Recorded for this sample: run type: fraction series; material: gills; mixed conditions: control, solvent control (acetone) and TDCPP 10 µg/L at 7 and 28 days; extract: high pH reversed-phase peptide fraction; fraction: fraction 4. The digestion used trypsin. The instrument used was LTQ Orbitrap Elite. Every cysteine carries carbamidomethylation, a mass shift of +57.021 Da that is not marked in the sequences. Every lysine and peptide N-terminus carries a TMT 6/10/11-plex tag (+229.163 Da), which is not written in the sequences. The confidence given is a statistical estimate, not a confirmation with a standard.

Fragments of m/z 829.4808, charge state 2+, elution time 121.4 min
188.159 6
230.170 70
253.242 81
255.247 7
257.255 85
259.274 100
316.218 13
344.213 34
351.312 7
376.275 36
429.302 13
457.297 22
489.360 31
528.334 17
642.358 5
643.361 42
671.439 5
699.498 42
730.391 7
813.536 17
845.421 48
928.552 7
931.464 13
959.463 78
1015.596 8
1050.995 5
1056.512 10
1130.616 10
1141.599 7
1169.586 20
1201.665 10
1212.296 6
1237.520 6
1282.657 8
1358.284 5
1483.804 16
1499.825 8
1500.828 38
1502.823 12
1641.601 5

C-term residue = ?
K, lysine.

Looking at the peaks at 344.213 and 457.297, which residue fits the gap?
With a residue mass of 113.084, leucine or isoleucine (L/I) matches the gap of 113.084.

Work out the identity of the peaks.
y1 +K 376.275
y2 +L 489.360
y4 +PI 699.498
y5 +N 813.536
y7 +SD 1015.596
y8 +D 1130.616
y9 +A 1201.665
b1 +N 344.213
b2 +L 457.297
b3 +A 528.334
b4 +D 643.361
b5 +S 730.391
b6 +D 845.421
b7 +N 959.463
b8 +P 1056.512
b9 +I 1169.586
a1 316.218
a2 429.302
a7 931.464
a9 1141.599
cleaved tag 230.170

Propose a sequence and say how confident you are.
NLADSDNPILK 0.99

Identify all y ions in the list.
y1, y2, y4, y5, y7, y8 and y9.

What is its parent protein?
non-specific serine/threonine protein kinase (MGAL_10B001081, A0A8B6HD03), residues 334 to 344.

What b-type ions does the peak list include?
b1, b2, b3, b4, b5, b6, b7, b8 and b9.